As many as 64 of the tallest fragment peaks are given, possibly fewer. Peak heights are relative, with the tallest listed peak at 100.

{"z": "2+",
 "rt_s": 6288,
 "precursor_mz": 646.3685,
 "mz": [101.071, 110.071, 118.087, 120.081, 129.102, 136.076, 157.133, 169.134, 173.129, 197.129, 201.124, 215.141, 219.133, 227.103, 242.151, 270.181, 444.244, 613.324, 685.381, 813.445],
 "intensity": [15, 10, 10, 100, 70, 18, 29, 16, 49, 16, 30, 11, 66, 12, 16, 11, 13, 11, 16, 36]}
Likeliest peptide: SLKDLQQFLTV - confident
PTMs: none | Monoisotopic mass: 1290.7184 Da | Precursor error: +3.2 ppm | Organism: Streptococcus mutans | Stretches of unproven order: S1-L2, K3-D4, L5-Q6, F8-L9
Fragment matches:
y1	118.087
y2	219.133
b2	201.124
b4	444.244
b6	685.381
b7	813.445
a2	173.129
int. LQ	242.151
immonium Q	101.071
immonium F	120.081

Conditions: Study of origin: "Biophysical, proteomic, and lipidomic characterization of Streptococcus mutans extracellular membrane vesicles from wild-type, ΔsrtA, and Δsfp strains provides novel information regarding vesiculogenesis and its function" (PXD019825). Derived from Streptococcus mutans serotype C. Sample details: material: cytoplasmic membrane; medium: Terleckyj defined medium; genotype: sfp deletion. The sample was digested using trypsin. The mass spectrometer used for acquisition was Q Exactive HF.